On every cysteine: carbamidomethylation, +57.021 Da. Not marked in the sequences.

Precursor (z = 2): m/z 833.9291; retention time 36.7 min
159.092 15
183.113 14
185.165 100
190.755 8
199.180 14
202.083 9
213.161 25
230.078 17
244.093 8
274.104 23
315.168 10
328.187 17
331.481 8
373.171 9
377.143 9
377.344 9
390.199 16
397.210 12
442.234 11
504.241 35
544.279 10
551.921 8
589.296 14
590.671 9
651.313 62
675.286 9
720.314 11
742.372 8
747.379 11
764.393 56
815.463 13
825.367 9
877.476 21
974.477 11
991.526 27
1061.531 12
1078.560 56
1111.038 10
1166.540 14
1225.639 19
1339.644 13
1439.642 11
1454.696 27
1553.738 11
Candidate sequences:
#1 LVDNFSNILFNNEK, probability 99%
Formula: C75H115N19O24 | Mass error: +4.4 ppm | Share of listed intensity explained: 74% | Bonds covered: 11 of 13 | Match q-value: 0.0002 | Order not shown by the fragments: N12-K14
Assignments:
a2 185.17
internal SN 202.08
b2 213.16
internal DN 230.08
internal NE 244.09
internal SNI 315.17
b3 328.19
y3-NH3 373.17
internal DNF 377.14
y3 390.20
b4 442.23
y4 504.24
b5 589.30
y5 651.31
y6-NH3 747.38
y6 764.39
y7 877.48
y8-NH3 974.48
y8 991.53
y9-NH3 1061.53
y9 1078.56
y10 1225.64
y11 1339.64
y12 1454.70
y13 1553.74

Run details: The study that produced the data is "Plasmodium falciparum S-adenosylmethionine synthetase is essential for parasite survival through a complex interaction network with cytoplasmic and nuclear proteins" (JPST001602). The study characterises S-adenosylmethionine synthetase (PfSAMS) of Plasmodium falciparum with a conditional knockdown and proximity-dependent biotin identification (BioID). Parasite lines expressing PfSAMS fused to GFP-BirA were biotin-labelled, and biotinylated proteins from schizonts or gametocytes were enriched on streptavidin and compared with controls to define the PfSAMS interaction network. The peptides result from digestion with trypsin. Method used for fragmentation: HCD.